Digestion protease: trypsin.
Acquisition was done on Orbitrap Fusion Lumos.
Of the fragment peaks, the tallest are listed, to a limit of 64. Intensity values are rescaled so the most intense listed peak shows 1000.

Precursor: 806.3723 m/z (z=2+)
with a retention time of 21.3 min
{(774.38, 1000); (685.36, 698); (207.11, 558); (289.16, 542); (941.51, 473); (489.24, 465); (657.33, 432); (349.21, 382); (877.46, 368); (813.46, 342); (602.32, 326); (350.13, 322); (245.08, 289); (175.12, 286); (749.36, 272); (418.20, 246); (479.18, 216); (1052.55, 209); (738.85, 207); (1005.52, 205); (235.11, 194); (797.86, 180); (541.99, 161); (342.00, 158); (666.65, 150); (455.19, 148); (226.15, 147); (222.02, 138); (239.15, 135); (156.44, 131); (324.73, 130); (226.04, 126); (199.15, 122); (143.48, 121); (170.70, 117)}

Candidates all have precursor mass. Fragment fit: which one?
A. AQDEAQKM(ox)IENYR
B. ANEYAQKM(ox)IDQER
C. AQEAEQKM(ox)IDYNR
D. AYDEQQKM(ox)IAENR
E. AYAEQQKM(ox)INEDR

It is D, AYDEQQKM(ox)IAENR. Looking at matched b and y ions, we get 1 for A, 1 for B, 2 for C, 11 for D and 2 for E.

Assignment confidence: 99%
Fragment matches: 175.12 is y1, 207.11 is a2, 235.11 is b2, 245.08 is internal DE, 289.16 is y2, 350.13 is b3, 418.20 is y3, 479.18 is b4, 489.24 is y4, 602.32 is y5, 685.36 is y6-CH4SO, 749.36 is y6, 774.38 is precursor-CH4SO++, 797.86 is precursor-NH3++, 813.46 is y7-CH4SO, 877.46 is y7, 941.51 is y8-CH4SO, 1005.52 is y8